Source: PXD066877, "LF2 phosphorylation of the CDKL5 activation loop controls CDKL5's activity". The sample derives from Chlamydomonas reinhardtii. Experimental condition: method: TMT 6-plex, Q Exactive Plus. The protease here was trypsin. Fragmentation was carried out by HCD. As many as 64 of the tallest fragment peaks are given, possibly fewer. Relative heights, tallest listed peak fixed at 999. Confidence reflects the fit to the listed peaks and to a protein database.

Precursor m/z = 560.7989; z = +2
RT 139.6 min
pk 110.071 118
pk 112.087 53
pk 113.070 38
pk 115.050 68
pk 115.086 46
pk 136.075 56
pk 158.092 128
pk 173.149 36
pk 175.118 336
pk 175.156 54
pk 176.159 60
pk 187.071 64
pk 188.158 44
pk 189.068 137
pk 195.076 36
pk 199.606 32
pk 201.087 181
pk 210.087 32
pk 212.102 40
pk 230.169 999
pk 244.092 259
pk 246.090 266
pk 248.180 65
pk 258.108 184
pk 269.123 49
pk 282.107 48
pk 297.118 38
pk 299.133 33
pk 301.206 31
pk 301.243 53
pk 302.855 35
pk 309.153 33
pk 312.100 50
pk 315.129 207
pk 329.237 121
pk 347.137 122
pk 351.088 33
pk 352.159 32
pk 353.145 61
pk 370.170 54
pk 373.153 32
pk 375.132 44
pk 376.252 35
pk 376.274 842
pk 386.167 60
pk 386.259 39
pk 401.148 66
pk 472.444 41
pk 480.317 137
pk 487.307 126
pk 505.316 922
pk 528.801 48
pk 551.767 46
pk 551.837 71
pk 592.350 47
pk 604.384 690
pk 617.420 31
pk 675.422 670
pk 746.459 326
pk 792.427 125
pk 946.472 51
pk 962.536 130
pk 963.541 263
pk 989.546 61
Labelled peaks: 376.274 y1 +K[TMT6plex], 505.316 y2 +E, 604.384 y3 +V, 675.422 y4 +A, 746.459 y5 +A, 989.546 y8 +GGE, 189.068 b2 +MG, 246.090 b3 +G, 375.132 b4 +E, 487.307 y2-H2O, 347.137 a4, 115.050 internal GG, 187.071 internal GE, 201.087 internal EA, 244.092 internal GGE, 258.108 internal GEA, 315.129 internal GGEA, 230.169 cleaved tag
Best hit: MGGEAAVEK[TMT6plex] - very strong
Monoisotopic mass: 1119.5797 Da; Share of listed intensity explained: 67%; Protein match: Putative truncated hemoglobin (THB1, A8JAR4); Stretches of unproven order: none